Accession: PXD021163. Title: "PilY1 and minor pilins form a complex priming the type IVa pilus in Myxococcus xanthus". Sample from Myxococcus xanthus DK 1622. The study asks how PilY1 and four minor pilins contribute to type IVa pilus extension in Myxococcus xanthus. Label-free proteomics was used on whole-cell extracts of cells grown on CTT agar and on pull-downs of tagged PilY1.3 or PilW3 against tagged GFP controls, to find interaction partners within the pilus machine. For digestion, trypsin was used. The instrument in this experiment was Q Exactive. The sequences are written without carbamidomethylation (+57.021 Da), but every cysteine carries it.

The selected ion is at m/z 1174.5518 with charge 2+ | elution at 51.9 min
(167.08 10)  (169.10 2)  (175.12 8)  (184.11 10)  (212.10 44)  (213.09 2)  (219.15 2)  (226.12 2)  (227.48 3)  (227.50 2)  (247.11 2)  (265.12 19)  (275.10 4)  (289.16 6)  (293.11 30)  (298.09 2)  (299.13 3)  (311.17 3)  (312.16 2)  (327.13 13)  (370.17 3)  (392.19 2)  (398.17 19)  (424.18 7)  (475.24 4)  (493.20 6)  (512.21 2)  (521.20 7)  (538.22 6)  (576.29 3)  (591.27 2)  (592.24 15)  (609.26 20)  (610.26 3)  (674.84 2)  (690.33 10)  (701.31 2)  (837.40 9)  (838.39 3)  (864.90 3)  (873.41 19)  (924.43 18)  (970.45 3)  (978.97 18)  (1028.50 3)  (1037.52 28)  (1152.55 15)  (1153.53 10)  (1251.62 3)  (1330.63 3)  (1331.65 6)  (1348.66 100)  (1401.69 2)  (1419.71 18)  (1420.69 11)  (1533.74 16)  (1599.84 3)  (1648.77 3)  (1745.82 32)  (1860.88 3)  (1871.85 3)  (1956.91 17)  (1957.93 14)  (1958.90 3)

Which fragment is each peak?
175.12 = y(1), 289.16 = y(2), 475.24 = y(3), 576.29 = y(4), 690.33 = y(5), 837.40 = y(6), 924.43 = y(7), 1037.52 = y(8), 1152.55 = y(9), 1251.62 = y(10), 1348.66 = y(11), 674.84 = y(11)++, 1419.71 = y(12), 1533.74 = y(13), 1648.77 = y(14), 1745.82 = y(15), 873.41 = y(15)++, 1956.91 = y(17), 978.97 = y(17)++, 1028.50 = y(18)++, 293.11 = b(2), 392.19 = b(3), 1331.65 = y(11)-NH3, 1401.69 = y(12)-H2O, 864.90 = y(15)-NH3++, 970.45 = y(17)-NH3++, 275.10 = b(2)-H2O, 265.12 = a(2), 169.10 = int(AP), 184.11 = int(PN-CO), 212.10 = int(PN), 213.09 = int(PD), 311.17 = int(VPN), 312.16 = int(PVD), 327.13 = int(NPD), 398.17 = int(PDNA), 424.18 = int(PNPD), 538.22 = int(PNPDN), 609.26 = int(PNPDNA)

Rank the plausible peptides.
  EYVPNPDNAPVDLSFNTWNR [high, 99%]

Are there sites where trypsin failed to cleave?
None were missed.

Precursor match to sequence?
The m/z calculates to 1174.5507, so the error is +0.9 ppm.